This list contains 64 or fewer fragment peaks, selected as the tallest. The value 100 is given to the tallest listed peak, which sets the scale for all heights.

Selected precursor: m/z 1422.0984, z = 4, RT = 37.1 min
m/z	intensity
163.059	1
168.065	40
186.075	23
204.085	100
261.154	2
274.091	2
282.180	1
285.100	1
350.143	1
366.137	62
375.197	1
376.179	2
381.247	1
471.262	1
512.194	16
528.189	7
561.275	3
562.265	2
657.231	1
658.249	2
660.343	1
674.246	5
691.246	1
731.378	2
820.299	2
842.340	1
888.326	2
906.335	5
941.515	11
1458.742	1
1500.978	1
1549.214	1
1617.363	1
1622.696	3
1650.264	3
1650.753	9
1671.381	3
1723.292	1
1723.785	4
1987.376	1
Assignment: M[Oxidation]HYDQSQPPYYNVTAMNVPIAVWNGGK carrying about 2588 Da of N-glycan of unsettled composition, taking the precursor as the M+1 isotope peak (strong, 90%)
Measured neutral mass: 5684.364 Da
Peak identities:
163.059	1	none
168.065	40	HexNAc-2H2O oxonium
186.075	23	HexNAc-H2O oxonium
204.085	100	HexNAc oxonium
261.154	2	y3
274.091	2	none
282.180	1	internal PIA
285.100	1	b2
350.143	1	none
366.137	62	HexHexNAc oxonium
375.197	1	y4
376.179	2	none
381.247	1	internal VPIA
471.262	1	y9²⁺
512.194	16	HexHexNAcFuc oxonium
528.189	7	Hex2HexNAc oxonium
561.275	3	y5
562.265	2	none
657.231	1	none
658.249	2	none
660.343	1	y6
674.246	5	none
691.246	1	b5
731.378	2	y7
820.299	2	none
842.340	1	b7-CH4SO
888.326	2	b7-H2O
906.335	5	b7
941.515	11	y9
1458.742	1	none
1500.978	1	none
1549.214	1	none
1617.363	1	none
1622.696	3	none
1650.264	3	Y1²⁺
1650.753	9	Y1²⁺+i
1671.381	3	none
1723.292	1	Y1+Fuc²⁺
1723.785	4	Y1+Fuc²⁺+i
1987.376	1	none

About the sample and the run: Digestion enzyme: trypsin. Fragment ions were generated by HCD.